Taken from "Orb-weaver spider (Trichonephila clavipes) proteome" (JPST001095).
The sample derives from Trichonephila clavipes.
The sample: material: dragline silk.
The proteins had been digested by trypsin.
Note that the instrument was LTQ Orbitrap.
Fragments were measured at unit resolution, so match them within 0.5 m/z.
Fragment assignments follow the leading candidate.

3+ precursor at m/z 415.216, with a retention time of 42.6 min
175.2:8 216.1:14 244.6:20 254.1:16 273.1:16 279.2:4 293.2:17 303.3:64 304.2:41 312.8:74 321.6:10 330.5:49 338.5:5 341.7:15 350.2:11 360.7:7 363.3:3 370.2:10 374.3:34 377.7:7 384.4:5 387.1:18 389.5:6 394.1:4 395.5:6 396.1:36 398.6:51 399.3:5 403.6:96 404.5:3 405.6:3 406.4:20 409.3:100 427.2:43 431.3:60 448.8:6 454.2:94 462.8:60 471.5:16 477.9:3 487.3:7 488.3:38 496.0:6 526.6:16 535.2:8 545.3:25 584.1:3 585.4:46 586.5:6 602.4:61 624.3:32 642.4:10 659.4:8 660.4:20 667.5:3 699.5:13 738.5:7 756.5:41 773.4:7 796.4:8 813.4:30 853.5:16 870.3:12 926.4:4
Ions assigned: 175.2 y1+, 303.3 y2+, 374.3 y3+, 431.3 y4+, 216.1 y4++, 488.3 y5+, 244.6 y5++, 545.3 y6+, 273.1 y6++, 659.4 y7+, 330.5 y7++, 396.1 y8++, 496.0 y10++, 254.1 b2+, 454.2 b4+, 585.4 b5+, 293.2 b5++, 699.5 b6+, 350.2 b6++, 756.5 b7+, 813.4 b8+, 870.3 b9+, 471.5 b10++, 773.4 y8-NH3+, 738.5 b7-H2O+, 796.4 b8-NH3+, 341.7 b6-NH3++ or b6-H2O++, 370.2 b7-NH3++ or b7-H2O++, 535.2 b11++ or y11-H2O++, 409.3 parent-H2O+++, 586.5 b5+ iso1
Leading candidate: RPTVMNGGGAQR
Certainty: very strong
Modifications: none
Chemical formula: C49H86N20O16S
Calculated mass: 1242.6251 Da
Share of listed intensity explained: 56%
Taxon: Trichonephila clavipes
Neutral mass: 1242.626 Da
Stretches of unproven order: R1-P2, T3-V4